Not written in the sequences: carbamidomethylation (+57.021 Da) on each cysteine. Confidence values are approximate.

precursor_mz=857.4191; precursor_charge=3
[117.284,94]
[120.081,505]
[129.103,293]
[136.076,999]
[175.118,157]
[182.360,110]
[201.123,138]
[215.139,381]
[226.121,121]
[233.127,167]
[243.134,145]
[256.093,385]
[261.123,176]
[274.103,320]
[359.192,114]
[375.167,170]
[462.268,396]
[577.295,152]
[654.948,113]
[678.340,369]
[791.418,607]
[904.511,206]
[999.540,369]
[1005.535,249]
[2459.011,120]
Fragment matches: {"120.08": "imm(F)", "136.08": "imm(Y)", "175.12": "y1", "201.12": "int(SI)", "215.14": "int(TL)", "233.13": "int(PY-CO)", "256.09": "b3-H2O", "261.12": "int(PY)", "274.10": "b3", "375.17": "int(PYN)", "462.27": "y4", "577.30": "y5", "678.34": "y6", "791.42": "y7", "904.51": "y8"}
Proposed peptide: ASDIPYNPFFYSYTLLTDSSIR - 90%
Calculated mass: 2569.2377 Da; Explained intensity: 75%; Backbone bonds with an ion: 7 of 21; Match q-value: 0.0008; Protein: Xaa-Pro aminopeptidase 2 (XPNPEP2, O43895); Location: 253-274; Taxon: Homo sapiens; Measured neutral mass: 2569.235 Da; Order not shown by the fragments: A1-D3, I4-T14, S19-I21

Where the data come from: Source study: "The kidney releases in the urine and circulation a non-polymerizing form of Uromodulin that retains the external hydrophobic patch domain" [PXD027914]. Derived from Homo sapiens. Sample details: material: urine; method: Orbitrap Exploris 480, FAIMS 3 compensation voltages, 180 min gradient. Proteins were proteolysed with trypsin. Fragmented using HCD.